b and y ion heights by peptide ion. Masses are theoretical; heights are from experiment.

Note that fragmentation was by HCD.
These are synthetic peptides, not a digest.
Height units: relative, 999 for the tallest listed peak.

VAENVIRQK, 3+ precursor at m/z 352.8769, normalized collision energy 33
147.113 <130> y1
171.113 <110> b2
272.682 <20> y4^2
275.171 <50> y2
322.216 <60> y5^2
379.238 <80> y6^2
414.198 <40> b4
431.272 <440> y3
443.759 <70> y7^2
479.277 <90> y8^2
544.357 <999> y4
643.425 <500> y5
757.468 <839> y6
886.510 <60> y7

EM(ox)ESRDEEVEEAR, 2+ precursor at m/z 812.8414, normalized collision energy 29
175.119 <330> y1
246.156 <999> y2
277.085 <40> b2
375.199 <290> y3
504.241 <120> y4
511.690 <20> b8^2
566.765 <40> y9^2
603.310 <300> y5
610.281 <909> y10^2
625.746 <20> b10^2
649.261 <20> b5
674.802 <110> y11^2
732.352 <200> y6
748.320 <320> y12^2
764.288 <100> b6
861.395 <290> y7
893.331 <70> b7
976.422 <210> y8
1022.373 <110> b8
1121.442 <50> b9
1250.484 <120> b10
1379.527 <270> b11
1450.564 <80> b12

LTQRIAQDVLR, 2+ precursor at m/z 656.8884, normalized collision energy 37
175.119 <809> y1
215.139 <90> b2
288.203 <80> y2
342.214 <10> b6^2
387.271 <759> y3
463.756 <100> b8^2
485.793 <30> y8^2
499.299 <170> b4
502.298 <90> y4
513.291 <20> b9^2
549.823 <50> y9^2
600.346 <50> y10^2
612.383 <40> b5
630.357 <120> y5
683.420 <70> b6
701.394 <440> y6
811.478 <70> b7
814.478 <360> y7
926.505 <999> b8
1025.574 <200> b9
1138.658 <110> b10

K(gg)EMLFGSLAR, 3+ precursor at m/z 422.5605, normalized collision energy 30
175.119 <140> y1
180.124 <20> y3^2
223.640 <20> y4^2
246.156 <220> y2
252.150 <10> y5^2
325.685 <20> y6^2
359.240 <170> y3
372.188 <190> b2
446.272 <250> y4
503.228 <360> b3
503.294 <999> y5
616.312 <420> b4
650.362 <480> y6
763.446 <50> y7
820.402 <20> b6

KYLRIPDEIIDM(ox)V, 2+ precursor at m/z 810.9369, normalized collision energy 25
118.086 <28> y1
265.122 <583> y2
380.149 <666> y3
493.233 <250> y4
508.282 <55> b8^2
561.351 <83> b4
564.824 <222> b9^2
606.317 <83> y5
621.366 <250> b10^2
674.435 <305> b5
678.880 <805> b11^2
735.359 <83> y6
752.397 <999> b12^2
886.515 <166> b7
947.439 <222> y8
1015.557 <166> b8
1060.523 <55> y9
1128.641 <444> b9
1241.725 <500> b10
1329.708 <55> y11
1356.752 <194> b11

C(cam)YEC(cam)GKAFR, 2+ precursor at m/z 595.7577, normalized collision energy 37
175.119 <290> y1
322.187 <130> y2
324.101 <230> b2
369.689 <150> y6^2
393.224 <290> y3
434.211 <40> y7^2
453.144 <200> b3
515.742 <70> y8^2
521.319 <90> y4
578.341 <470> y5
738.372 <809> y6
867.414 <999> y7
869.328 <20> b7
1030.477 <190> y8

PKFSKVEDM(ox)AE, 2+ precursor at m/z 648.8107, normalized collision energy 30
148.060 <290> y1
219.098 <270> y2
226.155 <999> b2
366.133 <180> y3
373.223 <320> b3
460.255 <60> b4
466.248 <80> b8^2
481.160 <90> y4
539.766 <370> b9^2
575.284 <609> b10^2
588.350 <160> b5
600.284 <310> y10^2
610.202 <90> y5
687.419 <180> b6
709.271 <100> y6
816.461 <160> b7
837.366 <100> y7
924.398 <370> y8
931.488 <180> b8
1071.466 <869> y9
1078.524 <80> b9
1149.561 <60> b10
1199.561 <120> y10

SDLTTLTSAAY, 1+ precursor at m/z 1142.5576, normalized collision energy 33
182.081 <152> y1
203.066 <152> b2
253.118 <195> y2
316.150 <999> b3
417.198 <890> b4
518.246 <825> b5
631.330 <652> b6
732.377 <434> b7
890.447 <130> b9
961.484 <109> b10

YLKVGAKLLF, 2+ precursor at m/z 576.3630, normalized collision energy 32
166.086 <999> y1
277.155 <230> b2
279.170 <549> y2
437.281 <120> b8^2
438.289 <380> y8^2
493.823 <120> b9^2
494.831 <130> y9^2
504.318 <290> b4
520.349 <80> y4
632.377 <130> b6
648.408 <340> y6
747.476 <420> y7
760.472 <120> b7
875.571 <569> y8

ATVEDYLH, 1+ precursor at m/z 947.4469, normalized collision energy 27
156.077 <999> y1
173.092 <30> b2
269.161 <729> y2
272.160 <30> b3
401.203 <110> b4
432.224 <450> y3
516.230 <519> b5
547.251 <320> y4
676.294 <230> y5
679.293 <609> b6
775.362 <130> y6
792.377 <290> b7
876.410 <60> y7

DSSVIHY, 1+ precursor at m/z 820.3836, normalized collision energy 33
290.098 <90> b3
319.140 <999> y2
389.167 <260> b4
432.224 <180> y3
502.251 <80> b5
531.293 <20> y4
618.325 <20> y5
639.310 <150> b6
705.357 <30> y6

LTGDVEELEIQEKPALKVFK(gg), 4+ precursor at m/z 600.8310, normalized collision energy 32
215.139 <999> b2
254.150 <120> y3^2
261.156 <470> y1
387.187 <250> b4
408.224 <430> y2
458.784 <130> y7^2
507.293 <110> y3
522.832 <110> y8^2
615.298 <130> b6
635.388 <180> y4
651.382 <230> y10^2
707.924 <470> y11^2
744.341 <180> b7
772.446 <669> y12^2
828.988 <559> y13^2
893.509 <579> y14^2
916.561 <769> y7
958.030 <509> y15^2
1007.565 <210> y16^2
1044.656 <120> y8
1065.078 <100> y17^2
1173.699 <140> y9

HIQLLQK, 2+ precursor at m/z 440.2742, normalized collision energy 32
147.113 <370> y1
246.650 <10> b4^2
251.150 <619> b2
275.171 <200> y2
303.192 <30> b5^2
367.221 <10> b6^2
379.209 <390> b3
388.255 <160> y3
492.293 <999> b4
501.340 <90> y4
605.377 <559> b5
629.398 <380> y5
733.436 <130> b6
742.482 <340> y6